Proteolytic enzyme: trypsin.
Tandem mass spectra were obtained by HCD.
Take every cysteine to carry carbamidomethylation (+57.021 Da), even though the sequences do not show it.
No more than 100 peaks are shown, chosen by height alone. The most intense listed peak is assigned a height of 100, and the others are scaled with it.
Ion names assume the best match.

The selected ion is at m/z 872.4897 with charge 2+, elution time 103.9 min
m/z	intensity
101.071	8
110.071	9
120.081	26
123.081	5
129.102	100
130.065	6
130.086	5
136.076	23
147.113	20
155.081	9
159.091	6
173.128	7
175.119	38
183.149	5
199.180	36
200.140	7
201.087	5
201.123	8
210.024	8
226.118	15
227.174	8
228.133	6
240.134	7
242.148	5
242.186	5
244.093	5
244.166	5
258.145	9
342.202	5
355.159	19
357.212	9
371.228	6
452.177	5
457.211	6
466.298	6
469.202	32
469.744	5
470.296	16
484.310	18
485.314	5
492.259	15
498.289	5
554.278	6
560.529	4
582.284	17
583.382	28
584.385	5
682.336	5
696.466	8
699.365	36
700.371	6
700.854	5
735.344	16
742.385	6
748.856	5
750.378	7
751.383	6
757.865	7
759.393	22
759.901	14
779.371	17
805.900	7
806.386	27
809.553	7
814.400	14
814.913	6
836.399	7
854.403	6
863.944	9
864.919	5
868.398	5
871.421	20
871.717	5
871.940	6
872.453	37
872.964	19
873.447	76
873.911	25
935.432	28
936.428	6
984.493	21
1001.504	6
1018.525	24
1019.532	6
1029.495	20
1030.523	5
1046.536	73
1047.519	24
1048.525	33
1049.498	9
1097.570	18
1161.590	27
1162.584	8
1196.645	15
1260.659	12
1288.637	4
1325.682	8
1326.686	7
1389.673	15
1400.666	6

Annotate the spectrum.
{"175.119": "y1 +R", "492.259": "y4 +M(+15.99)AV", "735.344": "y6 +QD", "806.386": "y7 +A", "935.432": "y8 +E", "1048.525": "y9 +L", "1161.590": "y10 +L", "1260.659": "y11 +V", "759.393": "y13++ +KE", "227.174": "b2 +II", "484.310": "b4 +KE", "583.382": "b5 +V", "696.466": "b6 +L", "809.553": "b7 +L", "742.385": "y7-CH4SO", "871.421": "y8-CH4SO", "466.298": "b4-H2O", "199.180": "a2", "342.202": "EVL internal", "357.212": "KEV internal", "371.228": "IKE internal", "470.296": "IKEV internal", "101.071": "imm(Q)", "485.314": "b4 isotope", "584.385": "b5 isotope", "759.901": "y13++ isotope", "936.428": "y8 isotope", "1162.584": "y10 isotope"}

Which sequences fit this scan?
IIKEVLLEAQDM(+15.99)AVR (confidence 0.99)

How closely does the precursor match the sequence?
+2.7 ppm, based on a calculated m/z of 872.4873.

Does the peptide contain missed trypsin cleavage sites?
The enzyme failed to cut after K3, giving a count of 1.

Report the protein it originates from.
Large ribosomal subunit protein uL22m (MRPL22, Q9NWU5), residues 110 to 124.